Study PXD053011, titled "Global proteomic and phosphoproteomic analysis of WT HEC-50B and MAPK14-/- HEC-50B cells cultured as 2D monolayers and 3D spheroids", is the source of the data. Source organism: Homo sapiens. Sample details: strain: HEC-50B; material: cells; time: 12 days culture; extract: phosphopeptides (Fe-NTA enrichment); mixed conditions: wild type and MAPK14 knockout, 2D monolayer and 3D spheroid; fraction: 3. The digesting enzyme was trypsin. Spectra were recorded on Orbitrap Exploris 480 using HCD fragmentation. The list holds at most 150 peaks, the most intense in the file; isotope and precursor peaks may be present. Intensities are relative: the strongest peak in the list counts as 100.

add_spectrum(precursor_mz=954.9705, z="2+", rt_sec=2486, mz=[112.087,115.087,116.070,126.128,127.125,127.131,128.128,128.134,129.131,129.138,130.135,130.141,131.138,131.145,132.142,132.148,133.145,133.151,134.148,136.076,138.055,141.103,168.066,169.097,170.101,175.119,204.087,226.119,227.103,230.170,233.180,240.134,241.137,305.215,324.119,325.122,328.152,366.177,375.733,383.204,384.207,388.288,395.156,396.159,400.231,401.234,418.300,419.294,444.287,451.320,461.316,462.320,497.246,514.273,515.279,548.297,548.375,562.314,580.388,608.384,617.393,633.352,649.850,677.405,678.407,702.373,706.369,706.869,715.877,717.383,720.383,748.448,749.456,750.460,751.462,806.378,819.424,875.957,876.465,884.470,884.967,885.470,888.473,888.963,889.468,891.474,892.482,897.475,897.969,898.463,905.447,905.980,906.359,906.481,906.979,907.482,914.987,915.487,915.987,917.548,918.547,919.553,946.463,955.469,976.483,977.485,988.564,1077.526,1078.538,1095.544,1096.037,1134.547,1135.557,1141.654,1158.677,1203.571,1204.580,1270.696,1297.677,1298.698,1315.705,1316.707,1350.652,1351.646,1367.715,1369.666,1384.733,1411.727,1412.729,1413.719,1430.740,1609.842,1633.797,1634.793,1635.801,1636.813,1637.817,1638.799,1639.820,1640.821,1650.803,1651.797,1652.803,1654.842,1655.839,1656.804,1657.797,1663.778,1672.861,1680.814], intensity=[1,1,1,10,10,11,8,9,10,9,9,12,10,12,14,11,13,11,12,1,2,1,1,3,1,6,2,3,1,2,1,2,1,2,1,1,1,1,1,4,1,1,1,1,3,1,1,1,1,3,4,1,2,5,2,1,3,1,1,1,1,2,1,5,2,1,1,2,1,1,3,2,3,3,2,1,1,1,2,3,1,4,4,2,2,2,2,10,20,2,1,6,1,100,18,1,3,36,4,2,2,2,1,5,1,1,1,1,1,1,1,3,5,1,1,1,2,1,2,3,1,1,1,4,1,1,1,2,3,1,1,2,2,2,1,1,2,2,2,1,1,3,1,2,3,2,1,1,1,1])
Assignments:
175.119,y1
400.231,y3
514.273,y4
806.378,y6
905.447,y7
976.483,y8
1077.526,y9
1134.547,y10
461.316,b1
608.384,b2
383.204,y3-NH3
497.246,y4-NH3
1203.571,y11-H3PO4
1350.652,y12-H3PO4
677.405,b3-H3PO4
1297.677,b9-H3PO4
1411.727,b10-H3PO4
706.369,b10-H3PO4++
580.388,a2
905.980,precursor-H3PO4++
946.463,precursor-NH3++
112.087,imm R-NH3
136.076,imm Y
305.215,intact tag
126.128,reporter
127.125,reporter
127.131,reporter
128.128,reporter
128.134,reporter
129.131,reporter
129.138,reporter
130.135,reporter
130.141,reporter
131.138,reporter
131.145,reporter
132.142,reporter
132.148,reporter
133.145,reporter
133.151,reporter
134.148,reporter
384.207,y3-NH3 13C
401.234,y3 13C
462.320,b1 13C
515.279,y4 13C
678.407,b3-H3PO4 13C
977.485,y8 13C
1078.538,y9 13C
1412.729,b10-H3PO4 13C
Best match: [TMTpro]-RFS[Phospho]GTAVYENPQR (0.85) or another sequence or form (0.15)
Molecular formula: C74[13C]7H127N22[15N]2O27P
Theoretical neutral mass: 1907.9216 Da
Precursor mass error: +2.6 ppm
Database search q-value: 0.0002
Protein: Zinc finger protein 518A (ZNF518A, Q6AHZ1)
Residues: 653-665
Taxon: Homo sapiens
Observed mass: 1907.926 Da
Order not fixed by the main ion series: Y8-E9, P11-Q12